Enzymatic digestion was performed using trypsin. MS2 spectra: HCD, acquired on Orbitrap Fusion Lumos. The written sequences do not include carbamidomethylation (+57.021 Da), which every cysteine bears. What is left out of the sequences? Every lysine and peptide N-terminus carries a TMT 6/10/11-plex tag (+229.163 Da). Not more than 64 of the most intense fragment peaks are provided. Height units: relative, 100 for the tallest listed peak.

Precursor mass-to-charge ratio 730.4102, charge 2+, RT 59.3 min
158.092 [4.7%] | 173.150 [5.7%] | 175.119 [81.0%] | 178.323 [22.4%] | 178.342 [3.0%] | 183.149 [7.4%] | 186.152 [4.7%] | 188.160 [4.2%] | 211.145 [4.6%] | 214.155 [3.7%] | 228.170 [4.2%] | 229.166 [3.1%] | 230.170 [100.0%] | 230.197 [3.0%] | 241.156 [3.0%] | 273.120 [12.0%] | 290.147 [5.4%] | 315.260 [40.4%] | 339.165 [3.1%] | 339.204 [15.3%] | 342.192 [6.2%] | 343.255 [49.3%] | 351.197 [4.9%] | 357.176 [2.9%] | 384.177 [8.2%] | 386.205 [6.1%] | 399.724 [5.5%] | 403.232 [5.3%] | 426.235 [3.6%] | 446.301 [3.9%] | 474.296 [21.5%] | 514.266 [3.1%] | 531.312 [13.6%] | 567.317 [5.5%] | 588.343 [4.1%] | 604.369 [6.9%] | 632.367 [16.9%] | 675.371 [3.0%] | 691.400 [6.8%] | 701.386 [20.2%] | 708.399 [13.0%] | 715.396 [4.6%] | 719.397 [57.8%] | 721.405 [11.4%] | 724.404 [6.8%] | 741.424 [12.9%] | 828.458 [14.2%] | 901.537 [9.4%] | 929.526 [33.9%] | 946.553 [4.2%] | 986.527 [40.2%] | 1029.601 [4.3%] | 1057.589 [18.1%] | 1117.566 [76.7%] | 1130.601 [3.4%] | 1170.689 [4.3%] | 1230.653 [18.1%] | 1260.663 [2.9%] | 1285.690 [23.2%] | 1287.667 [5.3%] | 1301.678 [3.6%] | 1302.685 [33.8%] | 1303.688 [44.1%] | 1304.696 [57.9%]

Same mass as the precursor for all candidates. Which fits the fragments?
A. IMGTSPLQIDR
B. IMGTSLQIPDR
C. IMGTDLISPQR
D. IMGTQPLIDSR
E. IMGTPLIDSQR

Result: A, IMGTSPLQIDR. Matches (b and y ions) = 16 for A, 13 for B, 9 for C, 9 for D and 9 for E.

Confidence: 99%
Ion assignments: 158.092 = y1-NH3 | 175.119 = y1 | 183.149 = int(PL-CO) | 211.145 = int(PL) | 230.170 = intact tag | 273.120 = y2-NH3 | 290.147 = y2 | 315.260 = a1 | 339.204 = int(PLQ) | 343.255 = b1 | 357.176 = int(QID) | 386.205 = y3-NH3 | 403.232 = y3 | 426.235 = int(SPLQ) | 446.301 = a2 | 474.296 = b2 | 514.266 = y4-NH3 | 531.312 = b3 | 567.317 = int(PLQID) | 604.369 = a4 | 632.367 = b4 | 691.400 = a5 | 701.386 = b5-H2O | 719.397 = b5 | 721.405 = prec-H2O++ | 724.404 = y6-NH3 | 741.424 = y6 | 828.458 = y7 | 901.537 = a7 | 929.526 = b7 | 986.527 = y9 | 1029.601 = a8 | 1057.589 = b8 | 1117.566 = y10 | 1170.689 = b9 | 1285.690 = b10